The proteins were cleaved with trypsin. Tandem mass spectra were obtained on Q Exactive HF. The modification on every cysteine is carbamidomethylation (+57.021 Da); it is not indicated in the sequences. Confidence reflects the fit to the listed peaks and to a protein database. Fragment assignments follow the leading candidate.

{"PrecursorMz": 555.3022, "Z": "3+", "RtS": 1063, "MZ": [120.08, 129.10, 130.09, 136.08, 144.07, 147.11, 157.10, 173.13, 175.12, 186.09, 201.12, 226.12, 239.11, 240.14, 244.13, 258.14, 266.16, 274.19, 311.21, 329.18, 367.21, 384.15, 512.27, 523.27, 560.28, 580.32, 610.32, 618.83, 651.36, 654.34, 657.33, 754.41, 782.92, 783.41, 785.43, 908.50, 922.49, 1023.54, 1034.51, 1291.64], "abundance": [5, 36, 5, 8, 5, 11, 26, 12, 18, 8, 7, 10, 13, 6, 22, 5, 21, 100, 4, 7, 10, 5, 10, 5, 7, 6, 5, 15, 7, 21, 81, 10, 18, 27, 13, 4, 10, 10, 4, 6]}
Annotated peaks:
129.10 → a2
157.10 → b2
173.13 → SL-CO internal
175.12 → y1
186.09 → AN internal
201.12 → SL internal
226.12 → b3-H2O
239.11 → TH internal
240.14 → GSL-H2O internal
244.13 → b3
258.14 → GSL internal
266.16 → HK internal
274.19 → y2
329.18 → GSLA internal
367.21 → THK internal
384.15 → PGGGD internal
512.27 → y10^2
560.28 → y6
610.32 → y12-NH3^2
618.83 → y12^2
654.34 → y13^2
657.33 → y7
754.41 → y15^2
782.92 → y16^2
783.41 → y16^2+i
785.43 → y8
922.49 → y9
1023.54 → y10
Peptide call: VGSLANVTHKPGGGDVR (0.99)
PTMs: none
Elemental formula: C70H118N24O23
Calculated monoisotopic mass: 1662.8802 Da
Cleavages seen: 12 of 16
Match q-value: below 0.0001
Neutral mass: 1662.885 Da
Residues whose order the peaks leave open: N6-V7, G12-D15